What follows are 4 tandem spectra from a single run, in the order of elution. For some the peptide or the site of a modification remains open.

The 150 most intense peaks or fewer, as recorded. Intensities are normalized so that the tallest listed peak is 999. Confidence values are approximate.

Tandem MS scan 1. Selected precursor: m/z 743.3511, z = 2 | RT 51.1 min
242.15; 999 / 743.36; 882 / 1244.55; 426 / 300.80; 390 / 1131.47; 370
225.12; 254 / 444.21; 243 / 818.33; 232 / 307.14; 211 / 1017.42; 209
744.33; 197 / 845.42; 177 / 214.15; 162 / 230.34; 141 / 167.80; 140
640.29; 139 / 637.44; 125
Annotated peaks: y2 +C[+57.0215]K (307.14), y3 +H (444.21), y6 +N[+0.9840]C[+57.0215]V (818.33), y8 +AQ (1017.42), y9 +N (1131.47), y10 +I (1244.55), b2 +LQ (242.15), b2-NH3 (225.12)
Candidates, best first:
  LQINAQN[+0.9840]C[+57.0215]VHC[+57.0215]K, 95%
Molecular formula: C60H100N20O20S2
Precursor mass error: +0.8 ppm
Bonds covered: 6 of 11
Protein match: Electron transfer flavoprotein-ubiquinone oxidoreductase, mitochondrial (Etfdh, Q6UPE1)
Observed mass: 1484.688 Da
Stretches of unproven order: L1-Q2, A5-Q6, N7-V9, C11-K12

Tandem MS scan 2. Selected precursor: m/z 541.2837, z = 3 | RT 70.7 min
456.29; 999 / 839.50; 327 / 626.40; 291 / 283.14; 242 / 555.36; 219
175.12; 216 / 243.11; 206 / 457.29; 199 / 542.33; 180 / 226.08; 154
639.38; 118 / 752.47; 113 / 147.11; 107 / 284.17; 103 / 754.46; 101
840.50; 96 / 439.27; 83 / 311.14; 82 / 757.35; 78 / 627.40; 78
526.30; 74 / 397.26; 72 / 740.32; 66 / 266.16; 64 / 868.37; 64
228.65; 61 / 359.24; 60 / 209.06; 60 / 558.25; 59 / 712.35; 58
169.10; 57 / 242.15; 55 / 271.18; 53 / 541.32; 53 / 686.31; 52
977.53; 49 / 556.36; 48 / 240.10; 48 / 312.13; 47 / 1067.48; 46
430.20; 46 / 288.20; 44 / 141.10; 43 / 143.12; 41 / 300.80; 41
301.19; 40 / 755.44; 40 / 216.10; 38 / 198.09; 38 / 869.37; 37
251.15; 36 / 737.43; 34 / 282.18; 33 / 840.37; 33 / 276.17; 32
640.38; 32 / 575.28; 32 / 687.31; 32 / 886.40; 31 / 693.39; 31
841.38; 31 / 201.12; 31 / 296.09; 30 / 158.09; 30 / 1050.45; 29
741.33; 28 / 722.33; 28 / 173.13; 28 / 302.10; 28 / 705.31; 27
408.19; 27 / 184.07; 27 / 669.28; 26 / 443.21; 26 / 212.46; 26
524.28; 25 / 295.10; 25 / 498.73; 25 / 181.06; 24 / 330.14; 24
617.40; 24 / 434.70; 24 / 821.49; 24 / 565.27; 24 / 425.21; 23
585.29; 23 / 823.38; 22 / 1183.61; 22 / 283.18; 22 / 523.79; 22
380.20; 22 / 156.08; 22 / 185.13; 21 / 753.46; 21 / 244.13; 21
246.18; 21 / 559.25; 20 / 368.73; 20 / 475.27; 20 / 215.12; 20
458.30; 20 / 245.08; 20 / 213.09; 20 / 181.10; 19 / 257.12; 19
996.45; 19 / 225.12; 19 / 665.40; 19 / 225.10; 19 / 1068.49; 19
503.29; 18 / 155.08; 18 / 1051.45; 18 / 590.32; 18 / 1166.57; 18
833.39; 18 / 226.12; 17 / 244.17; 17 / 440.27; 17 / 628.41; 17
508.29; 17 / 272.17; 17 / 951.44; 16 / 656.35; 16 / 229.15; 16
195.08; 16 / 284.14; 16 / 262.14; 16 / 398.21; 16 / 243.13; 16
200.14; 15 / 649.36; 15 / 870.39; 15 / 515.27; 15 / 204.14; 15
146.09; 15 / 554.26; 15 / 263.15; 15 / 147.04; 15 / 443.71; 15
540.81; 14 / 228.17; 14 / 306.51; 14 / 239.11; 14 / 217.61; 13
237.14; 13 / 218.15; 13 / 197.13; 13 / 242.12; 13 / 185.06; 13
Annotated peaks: y1 +R (175.12), y2 +L (288.20), y3 +A (359.24), y4 +P (456.29), y4++ (228.65), y5 +V (555.36), y6 +A (626.40), y7 +Q (754.46), y11 (1183.61), y12++ +K (656.35), b2 +YF (311.14), b4 +KN[+0.9840] (554.26), b6 +GE (740.32), b7++ +Q (434.70), b8 +Q (996.45), b8++ (498.73), b9 +A (1067.48), y1-NH3 (158.09), y2-NH3 (271.18), y4-NH3 (439.27), y7-NH3 (737.43), b9-NH3 (1050.45), a2 (283.14), internal-PA-CO (141.10), internal-PA (169.10), internal-AL (185.13), internal-VP (197.13), internal-QQ (257.12), internal-FK (276.17), internal-PAL (282.18), internal-N[+0.9840]GE (302.10), internal-KN[+0.9840]GE (430.20), y4++ isotope (229.15), y4-NH3 isotope (440.27), y4 isotope (457.29), y4 2nd isotope (458.30), y5 isotope (556.36), y6 isotope (627.40), y6 2nd isotope (628.41), b6 isotope (741.33), b9-NH3 isotope (1051.45)
Candidates, best first:
  YFKN[+0.9840]GEQQAVPALR, 95%
Molecular formula: C73H112N20O22
Precursor mass error: +2.0 ppm
Bonds covered: 11 of 13
Protein match: Protein disulfide-isomerase A5 (Pdia5, Q5I0H9)
Observed mass: 1620.829 Da
Stretches of unproven order: Y1-F2, G5-E6

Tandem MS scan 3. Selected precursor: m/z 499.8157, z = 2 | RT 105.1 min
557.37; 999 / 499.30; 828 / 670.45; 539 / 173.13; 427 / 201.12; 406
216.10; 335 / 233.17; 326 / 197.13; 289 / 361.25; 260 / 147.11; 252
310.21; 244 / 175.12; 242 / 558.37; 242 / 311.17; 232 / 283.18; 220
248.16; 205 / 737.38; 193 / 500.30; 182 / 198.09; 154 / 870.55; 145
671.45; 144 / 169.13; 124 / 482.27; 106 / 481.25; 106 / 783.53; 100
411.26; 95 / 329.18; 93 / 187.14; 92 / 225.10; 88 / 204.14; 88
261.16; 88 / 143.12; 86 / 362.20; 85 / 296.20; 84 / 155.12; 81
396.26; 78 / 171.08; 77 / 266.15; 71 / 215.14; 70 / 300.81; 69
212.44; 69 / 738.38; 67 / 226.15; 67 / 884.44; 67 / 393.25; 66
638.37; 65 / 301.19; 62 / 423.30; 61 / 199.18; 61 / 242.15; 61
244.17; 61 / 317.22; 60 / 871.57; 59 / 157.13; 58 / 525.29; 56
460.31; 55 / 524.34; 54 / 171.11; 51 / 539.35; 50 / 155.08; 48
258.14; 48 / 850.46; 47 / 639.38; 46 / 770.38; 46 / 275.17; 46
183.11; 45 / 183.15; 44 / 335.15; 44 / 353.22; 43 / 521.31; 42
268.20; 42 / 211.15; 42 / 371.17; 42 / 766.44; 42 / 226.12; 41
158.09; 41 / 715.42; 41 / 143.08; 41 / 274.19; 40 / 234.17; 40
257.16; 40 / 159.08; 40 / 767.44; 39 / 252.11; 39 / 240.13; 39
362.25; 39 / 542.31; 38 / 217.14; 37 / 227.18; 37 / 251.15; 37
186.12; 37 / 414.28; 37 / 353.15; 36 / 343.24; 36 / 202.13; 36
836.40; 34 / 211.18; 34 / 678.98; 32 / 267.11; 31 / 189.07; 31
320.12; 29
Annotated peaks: y1 +K (147.11), y2 +T (248.16), y3 +L (361.25), y4 +V (460.31), y5 +P (557.37), y6 +L (670.45), y7 +L (783.53), b3 +GAS (216.10), b4 +L (329.18), y3-H2O (343.24), y5-H2O (539.35), b3-H2O (198.09), b4-H2O (311.17), b6-H2O (521.31), a4 (301.19), internal-LPV (310.21), internal-LLPV (423.30), y3 isotope (362.25), y5 isotope (558.37), y6 isotope (671.45)
Candidates, best first:
  GASLLPVLTK, 99%
Molecular formula: C46H83N11O13
Precursor mass error: -0.3 ppm
Bonds covered: 7 of 9
Protein match: Triokinase/FMN cyclase (Tkfc, Q4KLZ6)
Observed mass: 997.617 Da
Stretches of unproven order: G1-S3

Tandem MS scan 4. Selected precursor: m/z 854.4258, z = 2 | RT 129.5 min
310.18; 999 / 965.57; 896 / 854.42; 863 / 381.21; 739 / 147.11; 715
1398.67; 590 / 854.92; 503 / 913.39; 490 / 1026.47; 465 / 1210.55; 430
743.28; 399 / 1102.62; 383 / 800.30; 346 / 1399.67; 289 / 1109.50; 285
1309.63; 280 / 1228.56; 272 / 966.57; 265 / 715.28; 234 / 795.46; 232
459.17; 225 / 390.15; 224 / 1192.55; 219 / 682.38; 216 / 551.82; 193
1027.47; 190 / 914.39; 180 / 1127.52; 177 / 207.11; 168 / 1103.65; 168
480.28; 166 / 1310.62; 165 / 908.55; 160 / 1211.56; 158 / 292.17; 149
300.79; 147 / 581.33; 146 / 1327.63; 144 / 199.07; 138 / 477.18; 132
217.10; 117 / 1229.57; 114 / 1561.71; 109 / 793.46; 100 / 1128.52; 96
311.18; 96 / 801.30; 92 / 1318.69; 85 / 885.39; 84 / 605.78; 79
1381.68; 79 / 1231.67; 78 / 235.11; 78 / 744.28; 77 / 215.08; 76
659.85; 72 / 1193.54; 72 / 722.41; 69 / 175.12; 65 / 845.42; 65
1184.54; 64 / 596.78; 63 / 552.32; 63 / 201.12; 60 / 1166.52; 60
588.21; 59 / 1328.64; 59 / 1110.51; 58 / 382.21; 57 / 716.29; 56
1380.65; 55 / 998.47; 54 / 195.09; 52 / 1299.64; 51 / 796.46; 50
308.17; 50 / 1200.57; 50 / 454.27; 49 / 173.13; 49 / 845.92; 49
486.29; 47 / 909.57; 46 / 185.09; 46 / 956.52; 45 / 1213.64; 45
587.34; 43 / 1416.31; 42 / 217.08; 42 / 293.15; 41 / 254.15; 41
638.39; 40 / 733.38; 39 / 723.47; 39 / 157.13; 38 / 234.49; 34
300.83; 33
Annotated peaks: y1 +K (147.11), y2 +Y (310.18), y3 +A (381.21), y4 +V (480.28), y5 +T (581.33), y6 +T (682.38), y7 +L (795.46), y8 +L (908.55), y9 +G (965.57), y10 +H (1102.62), y10++ (551.82), y11 +E (1231.67), y12 +S (1318.69), y12++ (659.85), y13++ +F (733.38), b3 +C[+39.9949]VF (390.15), b4 +S (477.18), b6 +EH (743.28), b7 +G (800.30), b8 +L (913.39), b9 +L (1026.47), b10 +T (1127.52), b11 +T (1228.56), b12 +V (1327.63), b13 +A (1398.67), y2-H2O (292.17), y2-NH3 (293.15), b4-H2O (459.17), b5-H2O (588.21), b10-H2O (1109.50), b11-H2O (1210.55), b11-H2O++ (605.78), b12-H2O (1309.63), b13-H2O (1380.65), a2 (215.08), a6 (715.28), a8 (885.39), a9 (998.47), a11 (1200.57), a12 (1299.64), p-H2O++ (845.42), p++ (854.42), internal-TV-CO (173.13), internal-HG (195.09), internal-TV (201.12), internal-FS-CO (207.11), internal-FS-H2O (217.10), internal-FS (235.11), internal-HGL (308.17), y2 isotope (311.18), y3 isotope (382.21), y10++ isotope (552.32), a6 isotope (716.29), y7 isotope (796.46), b7 isotope (801.30), p-H2O++ isotope (845.92), p++ isotope (854.92), b8 isotope (914.39), y9 isotope (966.57), b9 isotope (1027.47), b10-H2O isotope (1110.51), b10 isotope (1128.52), b11-H2O isotope (1211.56), b11 isotope (1229.57), b12 isotope (1328.64), b13 isotope (1399.67)
Candidates, best first:
  C[+39.9949]VFSEHGLLTTVAYK, 75%
  anything else, 25%
Observed mass: 1706.837 Da

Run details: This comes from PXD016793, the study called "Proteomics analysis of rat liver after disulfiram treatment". Sample source (organism): Rattus norvegicus. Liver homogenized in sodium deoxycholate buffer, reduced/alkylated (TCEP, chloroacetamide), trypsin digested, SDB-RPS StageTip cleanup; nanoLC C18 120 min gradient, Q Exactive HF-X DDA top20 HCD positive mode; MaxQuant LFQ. Proteins were cut into peptides with trypsin. The method of fragmentation was HCD.